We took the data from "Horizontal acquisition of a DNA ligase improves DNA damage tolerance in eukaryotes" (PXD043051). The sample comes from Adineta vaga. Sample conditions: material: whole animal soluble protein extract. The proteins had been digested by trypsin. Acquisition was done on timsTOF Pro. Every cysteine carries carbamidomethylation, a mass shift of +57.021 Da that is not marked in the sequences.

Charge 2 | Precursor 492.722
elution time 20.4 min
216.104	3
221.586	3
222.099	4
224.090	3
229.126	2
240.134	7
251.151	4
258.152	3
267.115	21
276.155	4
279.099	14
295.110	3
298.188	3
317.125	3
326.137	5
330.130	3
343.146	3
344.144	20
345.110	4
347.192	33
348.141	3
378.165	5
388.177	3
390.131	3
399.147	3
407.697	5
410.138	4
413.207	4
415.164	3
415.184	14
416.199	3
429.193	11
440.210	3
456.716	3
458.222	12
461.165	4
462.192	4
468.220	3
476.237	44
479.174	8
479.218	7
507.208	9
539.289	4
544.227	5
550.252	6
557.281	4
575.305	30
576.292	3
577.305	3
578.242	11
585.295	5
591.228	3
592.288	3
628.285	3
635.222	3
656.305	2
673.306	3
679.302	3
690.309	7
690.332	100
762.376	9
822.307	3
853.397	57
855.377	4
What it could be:
1. MYDVEAEK, probability 99%
Modified residues: none
Formula: C42H65N9O16S
Intensity explained: 67%
Cleavages seen: 6 of 7
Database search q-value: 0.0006
Order not shown by the fragments: E7-K8
Explained peaks:
- y2, 276.155
- y3, 347.192
- y4, 476.237
- y5, 575.305
- y6, 690.332
- y7, 853.397
- b2, 295.110
- b3, 410.138
- y4-18, 458.222
- y6-17, 673.306
- a2, 267.115
- YD internal, 279.099
- DVE-18 internal, 326.137
- EAE internal, 330.130
- DVE internal, 344.144
- YDV internal, 378.165
- DVEA internal, 415.184
- YDVE internal, 507.208